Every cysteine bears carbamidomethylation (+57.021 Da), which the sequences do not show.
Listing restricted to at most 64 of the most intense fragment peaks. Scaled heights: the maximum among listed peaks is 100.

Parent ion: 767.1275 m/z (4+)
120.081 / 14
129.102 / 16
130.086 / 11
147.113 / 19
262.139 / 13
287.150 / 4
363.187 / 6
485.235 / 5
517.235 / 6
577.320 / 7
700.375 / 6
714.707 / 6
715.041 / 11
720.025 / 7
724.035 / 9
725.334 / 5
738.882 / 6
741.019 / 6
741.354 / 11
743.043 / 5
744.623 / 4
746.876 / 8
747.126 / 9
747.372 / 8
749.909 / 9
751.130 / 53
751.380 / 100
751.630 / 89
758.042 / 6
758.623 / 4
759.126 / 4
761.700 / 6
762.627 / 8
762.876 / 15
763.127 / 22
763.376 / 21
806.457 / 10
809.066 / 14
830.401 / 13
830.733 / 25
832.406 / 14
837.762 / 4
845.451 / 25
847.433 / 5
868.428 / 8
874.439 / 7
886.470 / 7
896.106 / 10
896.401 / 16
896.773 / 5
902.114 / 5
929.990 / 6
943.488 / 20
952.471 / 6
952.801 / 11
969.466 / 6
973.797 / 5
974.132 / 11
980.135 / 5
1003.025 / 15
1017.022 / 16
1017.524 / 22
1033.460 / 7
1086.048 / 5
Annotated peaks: {"120.081": "imm. F", "129.102": "y1-H2O", "130.086": "y1-NH3", "147.113": "y1", "262.139": "y2", "287.150": "b2-NH3", "363.187": "y3", "485.235": "y9-CH4SO^2", "517.235": "y9^2", "577.320": "y5", "700.375": "b12^2", "724.035": "b18^3", "741.019": "y19^3", "741.354": "y19^3 isotope", "743.043": "b19^3", "749.909": "b13^2", "751.130": "p-CH4SO^4", "751.380": "p-CH4SO^4 isotope", "751.630": "p-CH4SO^4 2nd isotope", "762.627": "p-H2O^4", "762.876": "p-NH3^4", "763.127": "p-NH3^4 isotope", "763.376": "p-NH3^4 2nd isotope", "806.457": "b14^2", "830.401": "b21^3", "830.733": "b21^3 isotope", "832.406": "y8-CH4SO", "845.451": "b7", "886.470": "b15^2", "896.401": "y8", "943.488": "b16^2", "969.466": "y9-CH4SO", "973.797": "b25^3", "974.132": "b25^3 isotope", "1017.022": "b17^2", "1017.524": "b17^2 isotope", "1033.460": "y9"}
Interpretation: FRLIAEDVQGRNVLCNFHGM(ox)DLTTDK
Estimated confidence: 99%
Not ruled out: n/a
Modified residues: oxidation on M20; Molecular formula: C131H209N39O42S2; Calculated mass: 3064.4859 Da; Matched intensity: 77%; Cleavages seen: 13 of 25; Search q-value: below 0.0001; Organism: Trichoplusia ni; Order not fixed by the main ion series: F1-D7, V8-N12, M20-D21, L22-T23

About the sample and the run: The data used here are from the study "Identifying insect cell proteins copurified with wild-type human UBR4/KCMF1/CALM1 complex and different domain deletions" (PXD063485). The sample was obtained from Trichoplusia ni. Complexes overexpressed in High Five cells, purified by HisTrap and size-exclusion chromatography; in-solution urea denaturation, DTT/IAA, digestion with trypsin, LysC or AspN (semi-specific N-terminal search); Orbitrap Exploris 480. Sample conditions: strain: High Five cells; material: purified recombinant human UBR4/KCMF1/CALM1 complex with copurified insect proteins; extract: HisTrap affinity and size-exclusion purification. The enzyme used for digestion was trypsin. The fragmentation method was HCD, and the measurements were made on Orbitrap Exploris 480.